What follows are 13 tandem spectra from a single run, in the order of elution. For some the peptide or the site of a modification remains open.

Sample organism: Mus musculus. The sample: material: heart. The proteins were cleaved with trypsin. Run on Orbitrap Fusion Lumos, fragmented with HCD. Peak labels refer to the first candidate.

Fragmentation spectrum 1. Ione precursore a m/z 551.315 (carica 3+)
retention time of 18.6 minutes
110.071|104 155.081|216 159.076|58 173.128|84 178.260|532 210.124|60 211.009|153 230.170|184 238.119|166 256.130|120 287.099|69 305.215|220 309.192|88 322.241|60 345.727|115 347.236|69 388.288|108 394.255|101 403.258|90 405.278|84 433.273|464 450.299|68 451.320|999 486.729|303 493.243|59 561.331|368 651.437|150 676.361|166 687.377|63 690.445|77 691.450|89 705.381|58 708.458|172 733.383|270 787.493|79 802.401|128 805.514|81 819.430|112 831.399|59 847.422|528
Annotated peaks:
ion	m/z
y(1) +K[TMTpro]	451.320
y(3) +TV	651.437
y(4) +G	708.458
y(5) +P	805.514
y(5) 2+	403.258
b(1) +[TMTpro]-Q	433.273
b(2) +Q	561.331
b(3) +N[Deamidated]	676.361
b(4) +G	733.383
b(5) +N	847.422
y(4)-H2O	690.445
y(4)-H2O 2+	345.727
y(5)-H2O	787.493
y(5)-H2O 2+	394.255
a(1)	405.278
a(4)	705.381
a(5)	819.430
internal PG	155.081
internal GT	159.076
internal PGT-H2O	238.119
internal PGT	256.130
internal N[Deamidated]GN	287.099
tag ion	305.215
Match: [TMTpro]-QQN[Deamidated]GNPGTVK[TMTpro]
Confidence: 0.99
Also possible: -
Matched intensity: 68% | Backbone bonds with an ion: 8 of 9 | Stretches of unproven order: T8-V9

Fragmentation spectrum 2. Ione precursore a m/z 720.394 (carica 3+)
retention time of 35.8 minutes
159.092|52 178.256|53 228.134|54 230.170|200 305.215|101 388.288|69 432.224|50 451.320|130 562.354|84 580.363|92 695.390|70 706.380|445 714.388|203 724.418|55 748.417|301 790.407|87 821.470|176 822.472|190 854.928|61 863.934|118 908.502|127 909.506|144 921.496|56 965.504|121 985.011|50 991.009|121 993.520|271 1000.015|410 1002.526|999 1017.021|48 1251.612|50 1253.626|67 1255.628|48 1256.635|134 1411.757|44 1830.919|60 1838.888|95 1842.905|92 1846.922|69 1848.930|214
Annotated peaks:
ion	m/z
y(1) +K[TMTpro]	451.320
y(2) +E	580.363
y(3) +D	695.390
y(9)	1411.757
y(9) 2+	706.380
b(2) +EK[TMTpro]	562.354
b(4) +AD	748.417
b(11) 2+	790.407
b(12) 2+ +E	854.928
y(5)-NH3	921.496
p-H2O 3+	714.388
imm. W	159.092
tag ion	305.215
Match: EK[TMTpro]ADWSSLSRDEK[TMTpro]
Confidence: 0.80
Also possible: -

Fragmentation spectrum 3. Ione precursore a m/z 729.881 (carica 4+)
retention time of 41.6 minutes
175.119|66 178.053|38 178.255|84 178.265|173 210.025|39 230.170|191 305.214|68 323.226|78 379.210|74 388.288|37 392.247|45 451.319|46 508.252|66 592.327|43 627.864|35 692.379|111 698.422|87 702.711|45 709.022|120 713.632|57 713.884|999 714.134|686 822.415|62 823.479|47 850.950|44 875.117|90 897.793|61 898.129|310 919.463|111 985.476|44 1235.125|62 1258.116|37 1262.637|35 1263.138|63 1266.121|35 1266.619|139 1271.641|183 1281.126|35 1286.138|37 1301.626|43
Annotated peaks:
ion	m/z
y(1) +R	175.119
y(3) +FG	379.210
y(4) +E	508.252
y(16) 2+	1263.138
b(1) +[TMTpro]-S	392.247
b(3) +AE	592.327
b(5) +TE	822.415
b(6) 2+ +K[TMTpro]	627.864
b(7) 2+ +E	692.379
p-CH4SO 4+	713.884
tag ion	305.214
p-CH4SO 4+ isotope	714.134
Match: [TMTpro]-SAETEK[TMTpro]EMAN[Deamidated]M[Oxidation]K[TMTpro]EEFGR
Confidence: 0.40
Also possible: [TMTpro]-SAETEK[TMTpro]EMANM[Oxidation]K[TMTpro]EEFGR with an M+1 precursor 0.35; [TMTpro]-SAETEK[TMTpro]EM[Oxidation]AN[Deamidated]MK[TMTpro]EEFGR 0.15

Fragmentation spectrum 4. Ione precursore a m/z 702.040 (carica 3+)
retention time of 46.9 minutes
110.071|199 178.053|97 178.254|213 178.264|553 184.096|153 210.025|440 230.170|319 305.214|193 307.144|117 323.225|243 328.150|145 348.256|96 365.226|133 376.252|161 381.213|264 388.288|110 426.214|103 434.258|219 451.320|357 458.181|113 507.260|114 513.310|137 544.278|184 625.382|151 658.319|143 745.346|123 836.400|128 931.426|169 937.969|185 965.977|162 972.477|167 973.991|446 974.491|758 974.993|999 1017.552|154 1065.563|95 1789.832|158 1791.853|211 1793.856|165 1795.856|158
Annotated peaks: no assignments
Match: unknown

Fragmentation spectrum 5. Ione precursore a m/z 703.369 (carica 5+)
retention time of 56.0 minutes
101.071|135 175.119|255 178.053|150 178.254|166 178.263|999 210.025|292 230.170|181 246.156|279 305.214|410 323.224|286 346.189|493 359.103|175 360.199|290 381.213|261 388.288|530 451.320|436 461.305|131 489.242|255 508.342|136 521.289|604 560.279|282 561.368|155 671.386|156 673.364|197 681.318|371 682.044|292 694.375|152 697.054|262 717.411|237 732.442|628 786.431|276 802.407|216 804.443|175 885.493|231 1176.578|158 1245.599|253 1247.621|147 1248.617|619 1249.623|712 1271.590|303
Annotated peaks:
ion	m/z
y(1) +R	175.119
y(3) +GQ	360.199
y(4) +E	489.242
y(5) +A	560.279
y(6) +L	673.364
y(7) +E	802.407
b(2) +[TMTpro]-SE	521.289
b(4) +PV	717.411
b(5) +S	804.443
b(8) 2+ +VQK[TMTpro]	732.442
b(5)-H2O	786.431
b(6)-H2O	885.493
imm. Q	101.071
tag ion	305.214
Match: [TMTpro]-SEPVSVQK[TMTpro]PTVTSVC[Carbamidomethyl]SESAQELAEGQR with an M+1 precursor
Confidence: 0.50
Also possible: [TMTpro]-SEPVSVQK[TMTpro]PTVTSVC[Carbamidomethyl]SESAQ[Deamidated]ELAEGQR 0.35
The extra dalton could be deamidation or an isotope peak.

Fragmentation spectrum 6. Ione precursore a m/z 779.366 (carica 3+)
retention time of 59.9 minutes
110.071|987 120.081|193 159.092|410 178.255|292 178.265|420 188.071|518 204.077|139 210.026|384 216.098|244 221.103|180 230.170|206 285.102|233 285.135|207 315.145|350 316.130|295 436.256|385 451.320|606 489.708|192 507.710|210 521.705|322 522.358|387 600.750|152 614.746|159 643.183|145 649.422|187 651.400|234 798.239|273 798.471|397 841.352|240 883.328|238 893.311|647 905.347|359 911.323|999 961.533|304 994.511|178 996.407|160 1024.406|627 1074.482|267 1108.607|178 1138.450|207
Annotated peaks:
ion	m/z
y(1) +K[TMTpro]	451.320
y(2) +A	522.358
y(3) +E	651.400
y(4) +F	798.471
y(5) +Y	961.533
y(6) +F	1108.607
b(2) +HM[Oxidation]	285.102
b(7)	905.347
b(8) 2+ +H	521.705
b(9) 2+ +W	614.746
b(2)-CH4SO	221.103
b(7)-CH4SO	841.352
imm. H	110.071
imm. F	120.081
imm. W	159.092
Match: HM[Oxidation]AEYQEHWFYFEAK[TMTpro]
Confidence: 0.85
Also possible: H[Oxidation]MAEYQEHWFYFEAK[TMTpro] 0.15
The fragments leave the site open.
Matched intensity: 40% | Backbone bonds with an ion: 9 of 14 | Stretches of unproven order: H1-M2, A3-E7

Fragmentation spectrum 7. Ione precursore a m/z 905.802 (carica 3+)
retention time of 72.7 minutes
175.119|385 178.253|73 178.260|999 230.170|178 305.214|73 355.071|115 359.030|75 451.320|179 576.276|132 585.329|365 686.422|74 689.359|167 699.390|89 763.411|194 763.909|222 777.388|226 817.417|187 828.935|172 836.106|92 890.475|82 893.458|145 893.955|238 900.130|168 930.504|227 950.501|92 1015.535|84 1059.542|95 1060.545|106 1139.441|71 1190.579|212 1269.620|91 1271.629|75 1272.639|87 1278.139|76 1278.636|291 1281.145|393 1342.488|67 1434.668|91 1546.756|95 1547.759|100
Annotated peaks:
ion	m/z
y(1) +R	175.119
y(5)	576.276
y(6) +L	689.359
y(7) +Q	817.417
y(8) +I	930.504
y(9) +E	1059.542
y(10) +M	1190.579
y(13) +LNE	1546.756
b(5) 2+	585.329
b(8) 2+ +LNE	763.411
b(9) 2+ +M	828.935
b(10) 2+ +E	893.458
p-NH3 3+	900.130
tag ion	305.214
b(8) 2+ isotope	763.909
b(10) 2+ isotope	893.955
y(9) isotope	1060.545
y(13) isotope	1547.759
Match: [TMTpro]-K[TMTpro]MEGDLNEMEIQLSQAN[Deamidated]R
Confidence: 0.85
Also possible: [TMTpro]-K[TMTpro]MEGDLNEMEIQLSQ[Deamidated]ANR 0.05
The fragments leave the site open.
Matched intensity: 48% | Backbone bonds with an ion: 8 of 17 | Stretches of unproven order: K1-D5, L6-E8, S14-N17

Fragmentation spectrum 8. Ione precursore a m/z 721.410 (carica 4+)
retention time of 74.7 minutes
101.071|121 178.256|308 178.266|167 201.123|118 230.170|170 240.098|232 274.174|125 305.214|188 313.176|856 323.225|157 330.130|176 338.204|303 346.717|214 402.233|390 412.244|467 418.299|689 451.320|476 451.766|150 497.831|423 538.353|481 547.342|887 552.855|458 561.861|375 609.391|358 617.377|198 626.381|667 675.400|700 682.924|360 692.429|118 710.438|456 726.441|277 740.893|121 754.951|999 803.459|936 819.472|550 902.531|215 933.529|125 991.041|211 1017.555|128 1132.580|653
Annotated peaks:
ion	m/z
y(1) +K[TMTpro]	451.320
y(3) 2+ +E[Dehydrated]K[TMTpro]	497.831
y(4) 2+ +Q	561.861
y(5) 2+ +E	626.381
y(6) 2+ +L	682.924
y(7) 2+ +S	726.441
y(8) 2+ +G	754.951
y(9) 2+ +E	819.472
y(11) 2+ +DL	933.529
y(12) 2+ +D	991.041
b(1) +[TMTpro]-L	418.299
b(2) +E	547.342
b(3) +Q	675.400
b(4) +Q	803.459
b(5) +V	902.531
b(6) +D	1017.555
b(7) +D	1132.580
y(4)-H2O 2+	552.855
y(5)-H2O 2+	617.377
internal SL	201.123
internal QE[Dehydrated]	240.098
internal VDD	330.130
imm. Q	101.071
tag ion	305.214
Match: [TMTpro]-LEQQVDDLEGSLEQE[Dehydrated]K[TMTpro]K[TMTpro]
Confidence: 0.85
Also possible: -
Matched intensity: 68% | Backbone bonds with an ion: 15 of 16 | Stretches of unproven order: E15-K16

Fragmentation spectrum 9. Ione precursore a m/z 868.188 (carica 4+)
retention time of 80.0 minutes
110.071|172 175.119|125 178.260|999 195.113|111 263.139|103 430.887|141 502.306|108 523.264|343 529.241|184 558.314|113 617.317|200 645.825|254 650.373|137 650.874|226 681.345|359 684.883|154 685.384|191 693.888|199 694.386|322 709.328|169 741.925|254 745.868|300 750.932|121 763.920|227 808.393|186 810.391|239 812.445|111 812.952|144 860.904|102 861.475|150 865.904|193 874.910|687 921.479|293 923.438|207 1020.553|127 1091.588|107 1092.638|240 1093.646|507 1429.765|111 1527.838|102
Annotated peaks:
ion	m/z
y(1) +R	175.119
y(4) +SFN	523.264
y(6) +AD	709.328
y(7) +V	808.393
y(8) +L	921.479
y(9) +V	1020.553
y(10) +A	1091.588
y(13) +PLQ	1429.765
y(14) 2+ +P	763.920
y(15) 2+ +P	812.445
b(12) 2+	617.317
b(13) 2+ +G	645.825
b(14) 2+ +A	681.345
b(15) 2+ +E	745.868
b(16) 2+ +E	810.391
b(17) 2+ +E	874.910
b(18) 2+ +P	923.438
b(17)-H2O 2+	865.904
internal PP	195.113
internal PPPPL	502.306
y(15) 2+ isotope	812.952
Match: [TMTpro]-RGGGGSGGGGTQGAEEEPPPPLQAVLVADSFNR with an M+1 precursor
Confidence: 0.65
Also possible: [TMTpro]-RGGGGSGGGGTQGAEEEPPPPLQ[Deamidated]AVLVADSFNR 0.15
The extra dalton could be deamidation or an isotope peak.

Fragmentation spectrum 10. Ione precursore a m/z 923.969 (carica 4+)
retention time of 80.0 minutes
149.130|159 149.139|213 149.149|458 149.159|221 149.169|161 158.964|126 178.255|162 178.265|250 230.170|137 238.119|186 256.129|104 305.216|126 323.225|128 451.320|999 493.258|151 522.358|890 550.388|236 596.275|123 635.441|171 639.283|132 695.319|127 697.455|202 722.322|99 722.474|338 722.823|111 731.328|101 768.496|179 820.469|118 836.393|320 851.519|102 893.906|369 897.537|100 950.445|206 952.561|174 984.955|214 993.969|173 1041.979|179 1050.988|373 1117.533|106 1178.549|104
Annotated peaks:
ion	m/z
y(1) +K[TMTpro]	451.320
y(2) +A	522.358
y(3) +L	635.441
y(4) +S	722.474
y(5) +E	851.519
y(6) +T	952.561
b(7)	1117.533
b(8) 2+ +C[Carbamidomethyl]	639.283
b(10) 2+ +PS	731.328
b(12) 2+ +PI	836.393
b(13) 2+ +D	893.906
b(14) 2+ +L	950.445
b(15) 2+ +S	993.969
b(16) 2+ +N	1050.988
b(19) 2+ +PSA	1178.549
b(10)-H2O 2+	722.322
b(15)-H2O 2+	984.955
b(16)-H2O 2+	1041.979
internal PSA-H2O	238.119
internal PSA	256.129
tag ion	305.216
b(10)-H2O 2+ isotope	722.823
Match: [TMTpro]-THTTC[Carbamidomethyl]PDC[Carbamidomethyl]PSPIDLSNPSALEAATESLAK[TMTpro] with an M+1 precursor
Confidence: 0.99
Also possible: -
Matched intensity: 63% | Backbone bonds with an ion: 15 of 28 | Stretches of unproven order: T1-D7, P9-S10, P11-I12, P17-A19, L20-A23

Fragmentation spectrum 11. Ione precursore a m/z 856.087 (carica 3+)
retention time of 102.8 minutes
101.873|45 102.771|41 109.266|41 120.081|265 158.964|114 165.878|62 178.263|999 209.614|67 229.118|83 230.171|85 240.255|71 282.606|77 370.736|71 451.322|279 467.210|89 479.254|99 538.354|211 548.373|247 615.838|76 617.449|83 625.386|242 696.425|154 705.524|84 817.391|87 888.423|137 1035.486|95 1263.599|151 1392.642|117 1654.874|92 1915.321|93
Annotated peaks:
ion	m/z
y(1) +K[TMTpro]	451.322
y(2) +S	538.354
y(3) +S	625.386
y(4) +A	696.425
b(7)	817.391
b(8) +A	888.423
b(9) +F	1035.486
b(11) +LD	1263.599
b(12) +E	1392.642
b(2)-NH3 2+	120.081
Match: VRGPEYDAFLDEFMEAASSK[TMTpro]
Confidence: 0.90
Also possible: -
Matched intensity: 40% | Backbone bonds with an ion: 9 of 19 | Stretches of unproven order: V1-D7, L10-D11, F13-A16

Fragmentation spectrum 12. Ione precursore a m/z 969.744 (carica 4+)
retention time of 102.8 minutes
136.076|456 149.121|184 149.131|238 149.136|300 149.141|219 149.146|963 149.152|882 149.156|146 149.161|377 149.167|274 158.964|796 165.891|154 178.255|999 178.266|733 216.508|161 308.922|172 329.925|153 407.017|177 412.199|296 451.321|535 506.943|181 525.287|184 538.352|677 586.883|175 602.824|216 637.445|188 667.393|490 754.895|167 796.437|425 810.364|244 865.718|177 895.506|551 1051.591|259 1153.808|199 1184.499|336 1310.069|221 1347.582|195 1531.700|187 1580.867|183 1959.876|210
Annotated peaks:
ion	m/z
y(1) +K[TMTpro]	451.321
y(2) +S	538.352
y(3) +E	667.393
y(4) +E	796.437
y(5) +V	895.506
y(7) +GV	1051.591
b(4)	810.364
b(8)	1184.499
b(9) +Y	1347.582
b(11) +LA	1531.700
internal PWQ	412.199
imm. Y	136.076
Match: [TMTpro]-M[Oxidation]NEDTGTDYLAPWQLAQVADGGGIGVVEESK[TMTpro] with an M+1 precursor
Confidence: 0.90
Also possible: -
Matched intensity: 34% | Backbone bonds with an ion: 10 of 30 | Stretches of unproven order: M1-D4, T5-D8, L10-A11, P12-I24, G25-V26

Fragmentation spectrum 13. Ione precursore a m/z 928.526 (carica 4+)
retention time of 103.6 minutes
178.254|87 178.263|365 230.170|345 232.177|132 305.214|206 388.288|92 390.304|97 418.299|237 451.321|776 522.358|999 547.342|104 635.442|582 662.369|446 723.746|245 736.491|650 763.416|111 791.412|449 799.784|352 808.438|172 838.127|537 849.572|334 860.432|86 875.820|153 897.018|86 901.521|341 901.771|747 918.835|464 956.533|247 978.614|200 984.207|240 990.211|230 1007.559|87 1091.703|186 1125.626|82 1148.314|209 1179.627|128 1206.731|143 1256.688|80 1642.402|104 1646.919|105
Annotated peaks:
ion	m/z
y(1) +K[TMTpro]	451.321
y(2) +A	522.358
y(3) +L	635.442
y(4) +T	736.491
y(5) +L	849.572
y(6) +E	978.614
y(7) +L	1091.703
y(8) +D	1206.731
b(1) +[TMTpro]-L	418.299
b(2) +E	547.342
b(3) +D	662.369
b(4) +E	791.412
a(1)	390.304
a(4)	763.416
tag ion	305.214
Match: [TMTpro]-LEDEC[Carbamidomethyl]TELK[TMTpro]K[TMTpro]DIDDLELTLAK[TMTpro] with an M+3 precursor
Confidence: 0.99
Also possible: -
Matched intensity: 49% | Backbone bonds with an ion: 12 of 20 | Stretches of unproven order: C5-D13